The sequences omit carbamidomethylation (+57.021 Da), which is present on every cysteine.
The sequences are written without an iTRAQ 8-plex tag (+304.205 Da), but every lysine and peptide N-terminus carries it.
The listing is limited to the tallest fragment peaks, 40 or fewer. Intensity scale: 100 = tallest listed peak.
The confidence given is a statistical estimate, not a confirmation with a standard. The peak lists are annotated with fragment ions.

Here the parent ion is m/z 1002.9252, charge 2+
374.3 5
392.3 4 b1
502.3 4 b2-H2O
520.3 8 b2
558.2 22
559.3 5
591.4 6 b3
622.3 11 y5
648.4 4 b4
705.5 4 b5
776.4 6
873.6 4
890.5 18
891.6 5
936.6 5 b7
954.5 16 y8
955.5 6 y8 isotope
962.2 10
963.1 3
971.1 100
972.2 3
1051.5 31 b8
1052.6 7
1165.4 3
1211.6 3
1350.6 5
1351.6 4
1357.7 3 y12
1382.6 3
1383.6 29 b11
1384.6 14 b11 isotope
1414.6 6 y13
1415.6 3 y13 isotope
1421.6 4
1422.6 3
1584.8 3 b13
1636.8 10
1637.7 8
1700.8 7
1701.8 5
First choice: SQAGGACDCGDSNVM[Oxidation]R
Match probability: 99%
Modified residues: oxidation on M15
Matched intensity: 39%
Cleavages seen: 9 of 15
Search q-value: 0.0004
Protein: E3 ubiquitin-protein ligase (Ubr3, D4A7F0)
Position in protein: 161-176
Measured neutral mass: 2003.836 Da
Order not shown by the fragments: A6-C7, C9-D11, S12-N13, V14-R16

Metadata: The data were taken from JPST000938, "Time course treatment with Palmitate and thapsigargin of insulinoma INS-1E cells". The sample originates from Rattus rattus. Sample details: material: INS-1E insulinoma cells; strain: INS-1E. Protein cleavage by trypsin. The fragmentation method was CID, and the measurements were made on LTQ Orbitrap Velos. Fragment masses are of low resolution, good to about 0.5 m/z.